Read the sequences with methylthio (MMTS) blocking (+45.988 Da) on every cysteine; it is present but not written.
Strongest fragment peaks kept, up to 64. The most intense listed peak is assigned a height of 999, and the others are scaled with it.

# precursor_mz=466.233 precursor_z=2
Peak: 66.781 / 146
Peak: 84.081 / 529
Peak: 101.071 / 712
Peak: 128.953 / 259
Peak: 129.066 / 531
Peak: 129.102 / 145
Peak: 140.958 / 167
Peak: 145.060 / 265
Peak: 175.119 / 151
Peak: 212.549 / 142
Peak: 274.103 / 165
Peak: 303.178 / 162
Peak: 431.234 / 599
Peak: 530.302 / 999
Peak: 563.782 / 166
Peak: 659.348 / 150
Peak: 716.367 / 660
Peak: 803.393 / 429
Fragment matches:
101.07 → a2
129.07 → b2
145.06 → int SG
175.12 → y1
274.10 → int SGE
303.18 → y2
431.23 → y3
530.30 → y4
659.35 → y5
716.37 → y6
803.39 → y7
Call: GASGEVQQR - confident
PTMs: none
Chemical formula: C36H62N14O15
Backbone bonds with an ion: 7 of 8
Protein match: Phospholipid-transporting ATPase DNF1 (DNF1, P32660)
Protein positions: 757-765
Precursor neutral mass: 930.451 Da
Order not shown by the fragments: G1-A2

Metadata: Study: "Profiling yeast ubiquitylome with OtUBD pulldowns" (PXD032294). The sample was prepared from Saccharomyces cerevisiae. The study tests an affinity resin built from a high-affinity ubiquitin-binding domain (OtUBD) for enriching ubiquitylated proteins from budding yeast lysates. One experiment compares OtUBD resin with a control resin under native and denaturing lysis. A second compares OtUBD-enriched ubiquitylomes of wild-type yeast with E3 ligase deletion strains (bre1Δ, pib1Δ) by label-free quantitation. Recorded for this sample: material: whole cell lysate, affinity pulldown eluate; medium: YPD; time: mid-exponential phase. Protease used: trypsin. Data were collected on Q Exactive.